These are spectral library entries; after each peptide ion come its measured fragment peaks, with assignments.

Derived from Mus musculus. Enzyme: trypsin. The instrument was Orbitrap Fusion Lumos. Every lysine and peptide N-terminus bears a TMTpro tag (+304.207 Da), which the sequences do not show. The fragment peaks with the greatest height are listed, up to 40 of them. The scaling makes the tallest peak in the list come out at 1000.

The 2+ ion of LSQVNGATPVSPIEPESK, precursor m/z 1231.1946
764.446  1000 <y4>
1167.649  406
1075.605  389 <b8>
418.298  363 <b1>
1103.623  336 <y7>
974.556  313 <b7>
633.389  299 <b3>
538.351  298 <y2>
1190.653  254 <y8>
451.319  247 <y1>
732.456  235 <b4>
893.487  227 <y5>
903.519  192 <b6>
846.500  179 <b5>
230.170  163
305.214  162 <cleaved tag>
1386.773  150 <y10>
505.330  148 <b2>
390.304  131 <a1>
875.478  126 <y5-H2O>
1271.727  119 <b10>
946.561  105 <a7>
1031.582  105
605.392  88 <a3>
1057.597  83 <b8-H2O>
704.463  78 <a4>
615.377  72 <b3-H2O>
388.286  70
746.437  62 <y4-H2O>
1358.756  58 <b11>
232.177  55
175.118  52
667.397  51 <y3>
1207.608  49
340.187  47 <internal-PIE>
1047.613  44 <a8>
1487.834  44 <y11>
138.055  44
1341.740  41 <b11-NH3>
1054.154  40
Conf.: 99%